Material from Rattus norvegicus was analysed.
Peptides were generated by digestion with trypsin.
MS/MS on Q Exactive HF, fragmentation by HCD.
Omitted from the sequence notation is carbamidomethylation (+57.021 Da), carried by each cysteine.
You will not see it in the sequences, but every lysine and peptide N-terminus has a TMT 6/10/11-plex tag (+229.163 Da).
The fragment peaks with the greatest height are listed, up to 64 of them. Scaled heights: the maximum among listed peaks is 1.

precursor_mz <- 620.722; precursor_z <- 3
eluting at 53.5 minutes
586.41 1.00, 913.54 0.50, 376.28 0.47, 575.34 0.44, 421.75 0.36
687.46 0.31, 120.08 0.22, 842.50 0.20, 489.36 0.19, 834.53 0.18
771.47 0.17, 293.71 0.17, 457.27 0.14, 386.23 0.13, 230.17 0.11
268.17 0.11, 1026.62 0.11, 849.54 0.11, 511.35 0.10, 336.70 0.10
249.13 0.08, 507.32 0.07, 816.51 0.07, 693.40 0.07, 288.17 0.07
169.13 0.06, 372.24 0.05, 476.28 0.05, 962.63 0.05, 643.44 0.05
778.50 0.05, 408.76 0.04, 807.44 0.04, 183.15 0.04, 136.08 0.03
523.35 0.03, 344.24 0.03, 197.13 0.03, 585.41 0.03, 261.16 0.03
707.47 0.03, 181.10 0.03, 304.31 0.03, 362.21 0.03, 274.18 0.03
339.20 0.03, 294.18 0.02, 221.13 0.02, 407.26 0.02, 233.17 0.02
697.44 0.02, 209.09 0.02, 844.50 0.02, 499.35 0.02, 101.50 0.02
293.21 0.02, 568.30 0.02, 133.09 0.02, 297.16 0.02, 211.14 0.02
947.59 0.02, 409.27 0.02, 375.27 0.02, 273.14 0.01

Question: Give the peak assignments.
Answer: y1+ = 376.28, y2+ = 489.36, y3+ = 586.41, y3++ = 293.71, y4+ = 687.46, y4++ = 344.24, y5+ = 834.53, b2+ = 476.28, b3+ = 575.34, b5+ = 771.47, b6+ = 842.50, b7+ = 913.54, b8+ = 1026.62, y5-H2O+ = 816.51, y5-H2O++ = 408.76, b3-CH4SO+ = 511.35, b5-CH4SO+ = 707.47, b6-CH4SO+ = 778.50, b7-CH4SO+ = 849.54, b8-CH4SO+ = 962.63, VP-CO internal = 169.13, PL-CO internal = 183.15, VP internal = 197.13, PL internal = 211.14, FT-CO internal = 221.13, LF-CO internal = 233.17, FT internal = 249.13, LF internal = 261.16, PVA internal = 268.17, PVAA internal = 339.20, LFT internal = 362.21, Imm-F = 120.08, whole tag = 230.17

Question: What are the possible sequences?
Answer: M(ox)VVPVAALFTPLK
Est. probability: 99%

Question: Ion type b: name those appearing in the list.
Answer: b2, b3, b5, b6, b7 and b8.

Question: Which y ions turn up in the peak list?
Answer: y1, y2, y3, y4 and y5.

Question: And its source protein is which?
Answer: Protein transport protein SEC23 (Sec23a, F7F6X6), residues 34 to 46.